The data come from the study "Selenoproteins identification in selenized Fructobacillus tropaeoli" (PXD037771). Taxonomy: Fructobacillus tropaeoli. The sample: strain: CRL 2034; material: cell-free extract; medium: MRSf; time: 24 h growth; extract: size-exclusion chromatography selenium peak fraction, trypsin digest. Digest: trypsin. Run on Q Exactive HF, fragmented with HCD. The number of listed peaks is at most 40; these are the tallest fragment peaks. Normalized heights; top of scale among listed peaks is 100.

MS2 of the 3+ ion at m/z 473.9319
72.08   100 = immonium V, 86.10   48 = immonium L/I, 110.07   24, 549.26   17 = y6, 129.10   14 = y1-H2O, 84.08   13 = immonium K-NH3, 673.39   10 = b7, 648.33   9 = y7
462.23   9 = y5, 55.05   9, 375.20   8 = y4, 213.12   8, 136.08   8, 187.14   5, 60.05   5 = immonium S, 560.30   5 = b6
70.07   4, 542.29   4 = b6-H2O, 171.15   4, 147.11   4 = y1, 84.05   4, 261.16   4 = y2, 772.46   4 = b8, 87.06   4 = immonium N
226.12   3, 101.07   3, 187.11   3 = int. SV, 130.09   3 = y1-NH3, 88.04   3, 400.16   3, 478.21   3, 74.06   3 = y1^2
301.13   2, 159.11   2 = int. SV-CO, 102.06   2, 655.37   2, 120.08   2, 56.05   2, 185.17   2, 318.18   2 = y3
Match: KGTSVSLVVSSGGNK - 99%
Modifications: none
Monoisotopic mass: 1418.7729 Da
Error: +0.7 ppm
Share of listed intensity explained: 74%
Bond coverage: 9 of 14